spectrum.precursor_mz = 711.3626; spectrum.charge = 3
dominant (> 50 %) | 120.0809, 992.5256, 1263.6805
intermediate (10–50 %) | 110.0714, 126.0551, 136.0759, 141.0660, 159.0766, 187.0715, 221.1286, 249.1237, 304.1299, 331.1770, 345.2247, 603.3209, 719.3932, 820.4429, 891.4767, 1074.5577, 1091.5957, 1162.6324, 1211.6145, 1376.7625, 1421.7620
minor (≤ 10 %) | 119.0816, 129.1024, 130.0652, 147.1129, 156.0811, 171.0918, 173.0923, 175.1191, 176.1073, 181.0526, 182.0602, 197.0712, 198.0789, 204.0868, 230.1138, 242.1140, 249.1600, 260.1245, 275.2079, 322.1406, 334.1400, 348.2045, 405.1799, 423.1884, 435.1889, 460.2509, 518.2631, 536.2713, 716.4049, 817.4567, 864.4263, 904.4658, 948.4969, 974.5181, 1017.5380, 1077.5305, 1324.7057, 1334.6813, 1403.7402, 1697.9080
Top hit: ADSSGRGAGKPATGPTNSSSAKK
Certainty: 0.25
Neutral mass: 2131.066 Da
Fragment annotation:
- 147.1129: y1
- 275.2079: y2
- 460.2509: y9(2+)
- 187.0715: b2
- 129.1024: y1-H2O
- 1697.9080: y18-NH3
- 159.0766: a2

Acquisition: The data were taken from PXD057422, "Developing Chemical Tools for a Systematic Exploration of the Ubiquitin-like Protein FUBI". Sampled organism(s): Homo sapiens. Sample conditions: strain: HEK293T; material: cell lysate pulldown; extract: neutravidin affinity pulldown. Digestion: trypsin. MS used: Orbitrap Exploris 480. Fragments with a clear isotope pattern were recalculated as singly charged ions.